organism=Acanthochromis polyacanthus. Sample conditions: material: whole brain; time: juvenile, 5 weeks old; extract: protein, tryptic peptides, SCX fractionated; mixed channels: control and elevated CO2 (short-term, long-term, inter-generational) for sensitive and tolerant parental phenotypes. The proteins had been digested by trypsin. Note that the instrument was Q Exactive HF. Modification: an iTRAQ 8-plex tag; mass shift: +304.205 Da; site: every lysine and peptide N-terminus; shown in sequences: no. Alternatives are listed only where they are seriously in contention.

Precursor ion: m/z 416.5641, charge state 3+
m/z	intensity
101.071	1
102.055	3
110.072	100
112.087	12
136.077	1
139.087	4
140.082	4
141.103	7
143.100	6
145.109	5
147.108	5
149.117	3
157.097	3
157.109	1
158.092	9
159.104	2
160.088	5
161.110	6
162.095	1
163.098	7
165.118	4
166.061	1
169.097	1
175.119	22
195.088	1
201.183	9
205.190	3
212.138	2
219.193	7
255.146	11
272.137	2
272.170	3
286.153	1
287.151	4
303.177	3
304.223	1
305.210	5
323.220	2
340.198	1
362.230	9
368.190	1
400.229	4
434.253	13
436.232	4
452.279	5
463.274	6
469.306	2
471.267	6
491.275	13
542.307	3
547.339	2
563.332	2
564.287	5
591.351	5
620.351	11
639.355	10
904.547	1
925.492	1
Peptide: GEHGFIGAR
Confidence: 0.98
Formula: C48[13C]7H86N17[15N]O15; Calculated monoisotopic mass: 1246.6725 Da; Mass error: -1.6 ppm; Bond coverage: 6 of 8; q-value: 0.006; Protein match: Fascin (A0A3Q1GQQ5); Residues: 390-398
Fragment matches:
| m/z | ion |
|---|---|
| 102.055 | immonium E |
| 110.072 | immonium H |
| 112.087 | immonium R-NH3 |
| 157.109 | y1-H2O |
| 158.092 | y1-NH3 |
| 175.119 | y1 |
| 195.088 | internal HG |
| 286.153 | y3-NH3 |
| 303.177 | y3 |
| 305.210 | cleaved tag |
| 362.230 | b1 |
| 491.275 | b2 |
| 563.332 | y5 |
| 620.351 | y6 |
Likely also present: FRPAAGAPR, 3+, precursor 416.25. Ions: y2 272.170, y4 400.229, y5 471.267, y6 542.307, y7 639.355